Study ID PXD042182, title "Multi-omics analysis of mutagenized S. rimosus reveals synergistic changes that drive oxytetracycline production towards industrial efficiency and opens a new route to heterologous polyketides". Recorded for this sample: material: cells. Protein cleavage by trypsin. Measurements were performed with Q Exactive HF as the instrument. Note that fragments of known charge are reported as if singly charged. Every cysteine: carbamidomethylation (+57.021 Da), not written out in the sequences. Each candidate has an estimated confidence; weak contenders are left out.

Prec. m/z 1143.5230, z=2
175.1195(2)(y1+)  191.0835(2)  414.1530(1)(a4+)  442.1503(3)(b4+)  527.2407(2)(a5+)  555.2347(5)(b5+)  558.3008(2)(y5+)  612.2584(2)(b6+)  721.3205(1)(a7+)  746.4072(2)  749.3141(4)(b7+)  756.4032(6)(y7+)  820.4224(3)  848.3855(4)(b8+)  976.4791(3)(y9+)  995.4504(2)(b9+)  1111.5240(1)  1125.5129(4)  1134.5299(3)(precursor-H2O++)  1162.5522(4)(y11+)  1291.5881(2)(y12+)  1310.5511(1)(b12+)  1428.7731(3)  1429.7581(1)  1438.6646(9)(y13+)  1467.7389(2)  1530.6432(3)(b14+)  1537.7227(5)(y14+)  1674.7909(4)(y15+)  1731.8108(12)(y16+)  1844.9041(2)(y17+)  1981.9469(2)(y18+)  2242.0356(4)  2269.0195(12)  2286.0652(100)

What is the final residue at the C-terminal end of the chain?
Arginine (R)

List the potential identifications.
CGSHLGHVFEGEGYPTPTGQR
Confidence: confident, 99%

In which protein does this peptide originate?
peptide-methionine (R)-S-oxide reductase (msrB, A0ABY3Z119), residues 100 to 120.

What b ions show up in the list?
b4, b5, b6, b7, b8, b9, b12 and b14.

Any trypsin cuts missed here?
Zero missed sites.